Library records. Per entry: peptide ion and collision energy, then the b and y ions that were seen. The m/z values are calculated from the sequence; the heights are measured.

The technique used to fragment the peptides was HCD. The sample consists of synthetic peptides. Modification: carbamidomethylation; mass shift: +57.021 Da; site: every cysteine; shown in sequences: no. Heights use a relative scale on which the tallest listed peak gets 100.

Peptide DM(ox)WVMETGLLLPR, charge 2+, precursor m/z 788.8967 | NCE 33
(175.12 : 15) [y1] | (263.07 : 71) [b2] | (272.17 : 91) [y2] | (385.26 : 47) [y3]
(449.15 : 47) [b3] | (498.34 : 28) [y4] | (548.22 : 14) [b4] | (611.42 : 9) [y5]
(668.45 : 44) [y6] | (679.26 : 4) [b5] | (769.49 : 58) [y7] | (808.30 : 2) [b6]
(898.54 : 63) [y8] | (909.35 : 1) [b7] | (966.37 : 2) [b8] | (1029.58 : 100) [y9]
(1079.45 : 4) [b9] | (1128.64 : 33) [y10] | (1314.72 : 19) [y11]

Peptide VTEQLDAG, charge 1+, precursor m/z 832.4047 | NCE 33
(147.08 : 37) [y2] | (201.12 : 97) [b2] | (330.17 : 29) [b3] | (375.19 : 15) [y4]
(458.22 : 100) [b4] | (503.25 : 12) [y5] | (571.31 : 51) [b5] | (686.34 : 22) [b6]

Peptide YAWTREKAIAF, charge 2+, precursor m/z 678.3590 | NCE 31
(166.09 : 42) [y1] | (235.11 : 65) [b2] | (237.12 : 75) [y2] | (350.21 : 7) [y3]
(421.19 : 11) [b3] | (421.24 : 4) [y4] | (468.24 : 12) [b7++] | (503.76 : 100) [b8++]
(549.34 : 6) [y5] | (560.30 : 87) [b9++] | (561.31 : 27) [y9++] | (595.82 : 50) [b10++]
(596.83 : 17) [y10++] | (807.38 : 11) [b6] | (935.47 : 43) [b7] | (1006.51 : 57) [b8]
(1119.59 : 33) [b9] | (1121.61 : 26) [y9] | (1190.63 : 7) [b10] | (1192.65 : 7) [y10]

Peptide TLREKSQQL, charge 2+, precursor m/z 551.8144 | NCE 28
(132.10 : 3) [y1] | (215.14 : 22) [b2] | (260.16 : 50) [y2] | (371.24 : 19) [b3]
(388.22 : 6) [y3] | (422.24 : 50) [b7++] | (444.75 : 9) [y7++] | (475.25 : 12) [y4]
(486.27 : 97) [b8++] | (500.28 : 19) [b4] | (501.29 : 9) [y8++] | (603.35 : 6) [y5]
(628.38 : 69) [b5] | (715.41 : 28) [b6] | (732.39 : 9) [y6] | (843.47 : 100) [b7]
(888.49 : 16) [y7]

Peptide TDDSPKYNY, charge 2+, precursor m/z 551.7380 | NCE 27
(182.08 : 54) [y1] | (217.08 : 97) [b2] | (296.12 : 10) [y2] | (332.11 : 41) [b3]
(342.67 : 2) [y5++] | (419.14 : 21) [b4] | (459.19 : 5) [y3] | (461.20 : 3) [b8++]
(516.19 : 3) [b5] | (587.28 : 9) [y4] | (644.29 : 5) [b6] | (684.34 : 100) [y5]
(771.37 : 50) [y6] | (807.35 : 20) [b7] | (886.39 : 97) [y7] | (921.39 : 53) [b8]
(1001.42 : 26) [y8]

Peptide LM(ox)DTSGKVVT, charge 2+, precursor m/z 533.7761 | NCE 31
(120.07 : 62) [y1] | (219.13 : 44) [y2] | (261.13 : 46) [b2] | (375.18 : 20) [b7++]
(376.15 : 34) [b3] | (424.71 : 45) [b8++] | (446.30 : 8) [y4] | (474.25 : 13) [b9++]
(477.20 : 16) [b4] | (503.32 : 20) [y5] | (564.23 : 9) [b5] | (590.35 : 29) [y6]
(621.25 : 16) [b6] | (691.40 : 27) [y7] | (749.35 : 46) [b7] | (806.43 : 100) [y8]
(848.42 : 81) [b8] | (947.49 : 18) [b9] | (953.46 : 25) [y9]

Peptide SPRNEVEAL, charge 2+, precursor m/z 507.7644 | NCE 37
(132.10 : 62) [y1] | (185.09 : 2) [b2] | (203.14 : 38) [y2] | (292.64 : 15) [b5++]
(341.19 : 5) [b3] | (342.18 : 3) [b6++] | (406.70 : 2) [b7++] | (455.24 : 9) [b4]
(584.28 : 99) [b5] | (683.35 : 47) [b6] | (812.39 : 100) [b7] | (883.43 : 21) [b8]

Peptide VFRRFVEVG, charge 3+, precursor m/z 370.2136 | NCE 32
(175.11 : 5) [y2] | (247.14 : 2) [b2] | (280.18 : 28) [b4++] | (353.71 : 25) [b5++]
(403.25 : 31) [b3] | (467.77 : 100) [b7++] | (559.35 : 2) [b4] | (706.41 : 2) [b5]
(805.48 : 2) [b6] | (934.53 : 2) [b7]

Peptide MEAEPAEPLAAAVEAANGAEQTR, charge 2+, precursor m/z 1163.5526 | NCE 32
(175.12 : 8) [y1] | (261.09 : 45) [b2] | (276.17 : 3) [y2] | (332.13 : 41) [b3]
(404.23 : 11) [y3] | (461.17 : 27) [b4] | (533.27 : 6) [y4] | (558.22 : 13) [b5]
(604.30 : 2) [y5] | (629.26 : 22) [b6] | (661.33 : 15) [y6] | (758.30 : 28) [b7]
(775.37 : 17) [y7] | (784.90 : 11) [y16++] | (846.41 : 24) [y8] | (917.44 : 39) [y9]
(933.47 : 13) [y19++] | (968.44 : 2) [b9] | (1039.48 : 2) [b10] | (1046.49 : 52) [y10]
(1110.51 : 2) [b11] | (1145.55 : 39) [y11] | (1181.55 : 2) [b12] | (1216.59 : 49) [y12]
(1287.63 : 55) [y13] | (1358.67 : 35) [y14] | (1471.75 : 7) [y15] | (1568.80 : 100) [y16]
(1697.85 : 8) [y17] | (1865.94 : 9) [y19]

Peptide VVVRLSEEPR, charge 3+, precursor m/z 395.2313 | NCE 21
(199.14 : 8) [b2] | (272.17 : 8) [y2] | (443.74 : 2) [y7++] | (493.27 : 100) [y8++]
(542.81 : 48) [y9++]

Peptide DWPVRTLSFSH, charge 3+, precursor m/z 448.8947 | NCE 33
(156.08 : 96) [y1] | (243.11 : 24) [y2] | (302.11 : 15) [b2] | (390.18 : 3) [y3]
(424.22 : 3) [y7++] | (473.76 : 9) [y8++] | (477.21 : 5) [y4] | (522.29 : 100) [y9++]
(691.34 : 1) [y6] | (847.44 : 1) [y7]

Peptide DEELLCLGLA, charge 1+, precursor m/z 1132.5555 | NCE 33
(203.14 : 2) [y2] | (245.08 : 33) [b2] | (260.16 : 2) [y3] | (373.24 : 5) [y4]
(374.12 : 100) [b3] | (487.20 : 74) [b4] | (533.28 : 10) [y5] | (600.29 : 31) [b5]
(646.36 : 2) [y6] | (760.32 : 17) [b6] | (873.40 : 3) [b7] | (930.42 : 7) [b8]

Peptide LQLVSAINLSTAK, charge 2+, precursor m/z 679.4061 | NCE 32
(147.11 : 3) [y1] | (218.15 : 2) [y2] | (242.15 : 100) [b2] | (319.20 : 4) [y3]
(355.23 : 38) [b3] | (406.23 : 10) [y4] | (454.30 : 3) [b4] | (519.31 : 5) [y5]
(612.37 : 1) [b6] | (633.36 : 14) [y6] | (746.44 : 16) [y7] | (817.48 : 25) [y8]
(904.51 : 63) [y9] | (1003.58 : 40) [y10] | (1116.66 : 48) [y11]

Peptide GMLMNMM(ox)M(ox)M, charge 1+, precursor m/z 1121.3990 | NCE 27
(297.09 : 27) [y2] | (302.15 : 44) [b3] | (444.13 : 100) [y3] | (547.24 : 27) [b5]
(575.17 : 73) [y4] | (678.28 : 36) [b6] | (689.21 : 40) [y5] | (820.25 : 29) [y6]